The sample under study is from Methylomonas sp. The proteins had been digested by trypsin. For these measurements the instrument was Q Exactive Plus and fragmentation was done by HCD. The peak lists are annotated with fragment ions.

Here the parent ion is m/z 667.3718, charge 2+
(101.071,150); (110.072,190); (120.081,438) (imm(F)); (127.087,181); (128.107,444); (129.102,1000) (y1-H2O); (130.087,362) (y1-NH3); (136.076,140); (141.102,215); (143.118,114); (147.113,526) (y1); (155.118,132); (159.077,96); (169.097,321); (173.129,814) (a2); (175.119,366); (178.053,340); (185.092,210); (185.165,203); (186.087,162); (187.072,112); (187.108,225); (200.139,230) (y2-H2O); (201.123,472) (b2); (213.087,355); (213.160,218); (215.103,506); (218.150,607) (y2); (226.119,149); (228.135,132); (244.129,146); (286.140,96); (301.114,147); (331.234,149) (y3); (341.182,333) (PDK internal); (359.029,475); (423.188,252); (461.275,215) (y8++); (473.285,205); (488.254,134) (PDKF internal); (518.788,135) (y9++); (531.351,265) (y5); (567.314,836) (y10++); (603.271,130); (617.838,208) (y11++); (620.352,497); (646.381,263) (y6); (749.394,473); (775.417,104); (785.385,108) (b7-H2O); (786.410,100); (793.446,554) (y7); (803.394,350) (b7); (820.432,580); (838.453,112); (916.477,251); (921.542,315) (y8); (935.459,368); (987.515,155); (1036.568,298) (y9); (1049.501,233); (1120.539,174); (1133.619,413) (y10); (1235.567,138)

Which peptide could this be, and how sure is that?
VTPDKFDSLLAK
Match confidence: almost certain, 99%
Other candidates: none found

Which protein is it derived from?
NADH-quinone oxidoreductase subunit E (A1356_08815, A0A291IMN7, Methylomonas koyamae), residues 142 to 153 (other genes whose proteins hold it: 1).